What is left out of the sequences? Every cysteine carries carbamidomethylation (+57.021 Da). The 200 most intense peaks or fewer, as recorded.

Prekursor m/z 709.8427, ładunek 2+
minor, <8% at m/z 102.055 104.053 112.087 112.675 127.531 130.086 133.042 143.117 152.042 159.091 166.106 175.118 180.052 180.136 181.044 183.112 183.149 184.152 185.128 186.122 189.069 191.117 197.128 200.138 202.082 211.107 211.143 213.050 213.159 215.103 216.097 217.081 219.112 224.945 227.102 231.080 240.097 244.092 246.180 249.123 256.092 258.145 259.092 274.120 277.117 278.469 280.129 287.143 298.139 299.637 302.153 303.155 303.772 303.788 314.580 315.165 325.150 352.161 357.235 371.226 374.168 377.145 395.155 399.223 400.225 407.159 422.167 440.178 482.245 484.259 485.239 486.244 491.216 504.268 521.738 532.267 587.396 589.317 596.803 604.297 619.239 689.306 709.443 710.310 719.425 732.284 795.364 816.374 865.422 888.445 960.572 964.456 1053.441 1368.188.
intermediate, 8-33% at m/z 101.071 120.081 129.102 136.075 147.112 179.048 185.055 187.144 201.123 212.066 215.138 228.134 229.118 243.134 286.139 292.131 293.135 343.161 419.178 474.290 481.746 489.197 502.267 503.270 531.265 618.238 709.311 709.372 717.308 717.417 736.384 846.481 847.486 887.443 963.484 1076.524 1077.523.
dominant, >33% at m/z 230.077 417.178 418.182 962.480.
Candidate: DNLNPEFDEVVK
Confidence in the match: 99%
Mods: none
Molecular formula: C62H95N15O23
Monoisotopic mass: 1417.6725 Da
Mass error: -1.2 ppm
Share of listed intensity explained: 41%
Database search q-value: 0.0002
Observed mass: 1417.671 Da
Stretches of unproven order: D1-N2, E9-V10
Peak annotations: 230.077 -> b2 | 962.480 -> y8 | 963.484 -> y8 iso1 | 120.081 -> imm F | 343.161 -> b3 | 1076.524 -> y9 | 717.308 -> int PEFDEV | 481.746 -> y8^2 | 618.238 -> int PEFDE | 147.112 -> y1 | 1077.523 -> y9 iso1 | 129.102 -> y1-18 | 474.290 -> y4 | 489.197 -> int PEFD | 212.066 -> b2-18 | 736.384 -> y6 | 315.165 -> a3 | 325.150 -> b3-18 | 202.082 -> a2 | 482.245 -> y8^2 iso1 | 231.080 -> b2 iso1 | 213.050 -> b2-17 | 440.178 -> b4-17 | 130.086 -> y1-17 | 102.055 -> imm E | 865.422 -> y7 | 619.239 -> int PEFDE iso1 | 589.317 -> y5 | 246.180 -> y2 | 374.168 -> int PEF | 491.216 -> int FDEV

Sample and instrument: The sample material stems from Actinia fragacea. Sample details: material: nematocysts; extract: SDT buffer protein extract, trypsin digest. Digestion of the proteins employed trypsin. The spectra were recorded on Q Exactive HF.